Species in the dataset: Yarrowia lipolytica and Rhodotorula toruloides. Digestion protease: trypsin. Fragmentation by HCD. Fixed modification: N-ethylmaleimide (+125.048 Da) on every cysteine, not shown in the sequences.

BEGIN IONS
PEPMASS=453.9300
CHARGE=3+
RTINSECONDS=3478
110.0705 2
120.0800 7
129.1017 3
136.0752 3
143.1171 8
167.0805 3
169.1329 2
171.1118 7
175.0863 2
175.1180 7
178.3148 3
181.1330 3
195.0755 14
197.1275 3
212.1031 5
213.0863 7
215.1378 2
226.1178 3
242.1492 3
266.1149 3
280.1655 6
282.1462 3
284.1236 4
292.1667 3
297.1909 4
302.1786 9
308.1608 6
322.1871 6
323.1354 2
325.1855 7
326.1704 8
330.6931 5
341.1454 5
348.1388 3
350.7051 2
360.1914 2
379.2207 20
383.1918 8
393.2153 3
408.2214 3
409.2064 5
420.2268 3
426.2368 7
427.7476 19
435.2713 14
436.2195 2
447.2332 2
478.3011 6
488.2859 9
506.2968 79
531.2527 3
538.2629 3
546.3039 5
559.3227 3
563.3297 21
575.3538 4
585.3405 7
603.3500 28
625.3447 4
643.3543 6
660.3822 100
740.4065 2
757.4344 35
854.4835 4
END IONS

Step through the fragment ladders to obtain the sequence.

Precursor record: m/z 453.9300 | charge 3+ | neutral mass 1358.768 Da.

The y series is read from the C-terminus and starts from water plus a proton (19.018):
y1 175.1180: +156.1002 = R
y2 322.1871: +147.0691 = F
y3 435.2713: +113.0842 = L/I
y4 563.3297: +128.0584 = Q
y5 660.3822: +97.0525 = P
y6 757.4344: +97.0522 = P
y7 854.4835: +97.0491 = P
Mass difference, last y ion to MH+: 505.29 = an unread stretch

Starting from a proton (1.007), the b series reads from the N-terminus:
b2 292.1667: +291.1594 = maybe K + Y; order not shown
b3 393.2153: +101.0486 = T
b4 506.2968: +113.0815 = L/I
b5 603.3500: +97.0532 = P

These singly charged ions give only part of the sequence: {291.1594}TLPPPQLFR. Any L could be I.

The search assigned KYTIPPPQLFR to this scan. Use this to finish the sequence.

KY weighs 291.158, for the gap of 291.1594.
Calculated mass 1358.771 Da; observed 1358.768 Da.

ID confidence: confident, 99%
Fragment annotation: {"y5": 660.3822, "b4": 506.2968, "y6": 757.4344, "b5": 603.3500, "y4": 563.3297, "y6++": 379.2207, "y7++": 427.7476, "y3": 435.2713, "b4-H2O": 488.2859, "b5++": 302.1786, "b5-H2O": 585.3405, "y1": 175.1180, "imm F": 120.0800, "a4": 478.3011, "y2": 322.1871, "y5-NH3": 643.3543, "y4-NH3": 546.3039, "y5++": 330.6931, "a5": 575.3538, "y7": 854.4835, "b3": 393.2153, "internal PPPQ": 420.2268, "internal QL": 242.1492, "internal PQ": 226.1178, "internal TI-H2O": 197.1275, "b2": 292.1667, "imm Y": 136.0752, "internal TI": 215.1378, "y6-NH3": 740.4065, "b6++": 350.7051}